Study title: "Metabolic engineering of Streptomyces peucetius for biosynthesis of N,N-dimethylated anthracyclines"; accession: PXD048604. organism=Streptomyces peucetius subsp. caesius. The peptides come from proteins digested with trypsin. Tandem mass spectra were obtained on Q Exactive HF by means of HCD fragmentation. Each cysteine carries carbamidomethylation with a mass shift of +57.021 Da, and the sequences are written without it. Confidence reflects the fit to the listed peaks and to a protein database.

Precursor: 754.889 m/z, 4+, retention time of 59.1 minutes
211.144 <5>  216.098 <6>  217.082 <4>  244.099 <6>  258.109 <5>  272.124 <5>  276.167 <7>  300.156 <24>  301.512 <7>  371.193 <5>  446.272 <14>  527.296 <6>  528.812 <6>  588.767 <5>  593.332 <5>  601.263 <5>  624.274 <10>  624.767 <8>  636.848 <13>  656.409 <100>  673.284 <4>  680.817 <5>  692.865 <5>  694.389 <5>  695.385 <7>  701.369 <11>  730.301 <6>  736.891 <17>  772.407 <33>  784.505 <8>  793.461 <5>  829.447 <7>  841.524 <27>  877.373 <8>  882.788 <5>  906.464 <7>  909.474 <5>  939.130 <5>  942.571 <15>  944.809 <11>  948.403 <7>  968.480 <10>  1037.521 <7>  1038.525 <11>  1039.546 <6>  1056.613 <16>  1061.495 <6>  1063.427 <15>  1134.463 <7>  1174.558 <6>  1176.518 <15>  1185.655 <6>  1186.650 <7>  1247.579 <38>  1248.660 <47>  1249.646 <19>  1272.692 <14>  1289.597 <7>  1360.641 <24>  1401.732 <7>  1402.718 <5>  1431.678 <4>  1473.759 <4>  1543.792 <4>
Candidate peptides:
1) IADAFEERAEDLIAAESENTGKPIGLTR | 50%
2) IADAFEERAEDLIAAESENTGKPLGLTR | 50%
Leucine and isoleucine cannot be told apart here.
Measured neutral mass: 3015.527 Da
Marked peaks, assuming the first: 211.14 = int. PI; 216.10 = int. NT; 217.08 = int. ES; 258.11 = int. ADA; 272.12 = int. AAE; 276.17 = y2; 300.16 = b3; 371.19 = b4; 446.27 = y4; 528.81 = y10^2+; 593.33 = y11^2+; 624.27 = b11^2+; 636.85 = y12^2+; 656.41 = y6; 680.82 = b12^2+; 692.87 = y13-17^2+; 701.37 = y13^2+; 736.89 = y14^2+; 772.41 = y15^2+; 784.51 = y7; 841.52 = y8; 882.79 = y24^3+; 906.46 = y25^3+; 942.57 = y9; 944.81 = y26^3+; 968.48 = y27^3+; 1056.61 = y10; 1185.66 = y11; 1186.65 = y11 M+1; 1272.69 = y12; 1360.64 = b12; 1401.73 = y13; 1543.79 = y15